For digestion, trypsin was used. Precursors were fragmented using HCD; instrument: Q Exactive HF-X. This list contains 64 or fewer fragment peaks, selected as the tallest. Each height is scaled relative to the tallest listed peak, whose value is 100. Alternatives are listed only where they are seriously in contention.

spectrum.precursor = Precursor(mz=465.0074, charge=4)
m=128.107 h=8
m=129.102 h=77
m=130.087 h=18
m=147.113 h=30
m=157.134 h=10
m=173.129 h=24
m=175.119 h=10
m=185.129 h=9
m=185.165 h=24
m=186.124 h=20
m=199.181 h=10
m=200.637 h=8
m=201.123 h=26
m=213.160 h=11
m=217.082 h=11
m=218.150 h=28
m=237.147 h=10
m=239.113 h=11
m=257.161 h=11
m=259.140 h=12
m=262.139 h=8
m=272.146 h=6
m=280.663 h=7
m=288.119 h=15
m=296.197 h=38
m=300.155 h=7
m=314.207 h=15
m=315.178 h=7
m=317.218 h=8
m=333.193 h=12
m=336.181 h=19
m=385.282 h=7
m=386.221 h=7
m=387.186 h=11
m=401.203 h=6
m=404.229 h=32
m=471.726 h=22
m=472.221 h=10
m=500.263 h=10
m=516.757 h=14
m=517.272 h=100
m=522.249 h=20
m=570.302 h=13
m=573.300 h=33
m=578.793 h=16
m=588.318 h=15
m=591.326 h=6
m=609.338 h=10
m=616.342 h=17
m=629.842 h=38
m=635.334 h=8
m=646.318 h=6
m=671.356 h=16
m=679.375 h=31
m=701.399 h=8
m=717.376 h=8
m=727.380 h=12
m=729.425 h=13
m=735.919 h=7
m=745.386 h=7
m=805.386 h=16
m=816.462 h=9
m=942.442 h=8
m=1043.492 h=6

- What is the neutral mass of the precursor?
  It is 1856.000 Da, since (m/z − 1.00728) × 4 gives that value.

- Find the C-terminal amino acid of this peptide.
  The residue is lysine (K).

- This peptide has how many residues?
  It has 17 residues.

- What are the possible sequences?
  VTDAIVLLDREQGGKDK
Assignment confidence: very high

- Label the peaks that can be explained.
  129.102 [y1-H2O], 130.087 [y1-NH3], 147.113 [y1], 173.129 [a2], 201.123 [b2], 262.139 [y2], 288.119 [TDA internal], 300.155 [DAI internal], 386.221 [y14 4+], 387.186 [b4], 401.203 [TDAI internal], 516.757 [y9 2+], 573.300 [y10 2+], 629.842 [y11 2+], 679.375 [y12 2+], 735.919 [y13 2+]
Likely interfering peptide: LSLVPSSAR, 2+, precursor 465.27. Ions: 175.119 [y1], 314.207 [b3], 517.272 [y5], 616.342 [y6], 729.425 [y7], 816.462 [y8]